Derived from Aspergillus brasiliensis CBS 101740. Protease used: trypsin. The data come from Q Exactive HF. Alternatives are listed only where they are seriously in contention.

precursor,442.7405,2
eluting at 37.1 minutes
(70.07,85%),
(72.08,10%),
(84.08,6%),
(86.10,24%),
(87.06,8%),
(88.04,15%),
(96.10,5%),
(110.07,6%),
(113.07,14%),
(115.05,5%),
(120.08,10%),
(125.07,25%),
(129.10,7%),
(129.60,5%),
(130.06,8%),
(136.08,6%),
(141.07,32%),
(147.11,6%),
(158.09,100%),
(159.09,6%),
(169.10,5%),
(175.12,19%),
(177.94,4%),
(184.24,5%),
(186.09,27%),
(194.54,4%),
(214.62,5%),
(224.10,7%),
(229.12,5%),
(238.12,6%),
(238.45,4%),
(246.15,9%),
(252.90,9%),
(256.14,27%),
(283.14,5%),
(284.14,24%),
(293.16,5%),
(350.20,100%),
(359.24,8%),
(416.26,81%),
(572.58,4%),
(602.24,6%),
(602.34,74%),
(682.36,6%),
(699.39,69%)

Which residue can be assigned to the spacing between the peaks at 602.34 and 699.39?
The spacing comes out at 97.05. That corresponds to proline (P), residue mass 97.05.

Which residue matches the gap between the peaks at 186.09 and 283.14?
The step is 97.05; proline (P) has residue mass 97.05 and matches it.

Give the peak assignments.
y(1) +R = 175.12, y(2) +A = 246.15, y(3) +L = 359.24, y(4) +G = 416.26, y(5) +W = 602.34, y(6) +P = 699.39, y(6)++ = 350.20, b(2) +NA = 186.09, b(3) +P = 283.14, y(5)-NH3++ = 293.16, y(6)-NH3 = 682.36, a(1) = 87.06, a(2) = 158.09, int(AP) = 169.10, int(PW-CO) = 256.14, int(PW) = 284.14, imm P = 70.07, imm L/I = 86.10, imm W = 159.09

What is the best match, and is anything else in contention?
NAPWGLAR
Match confidence: 99%
Lower-ranked matches: none

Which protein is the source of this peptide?
Peptidase S8/S53 domain-containing protein (ASPBRDRAFT_54314, A0A1L9ULD7), residues 143 to 150.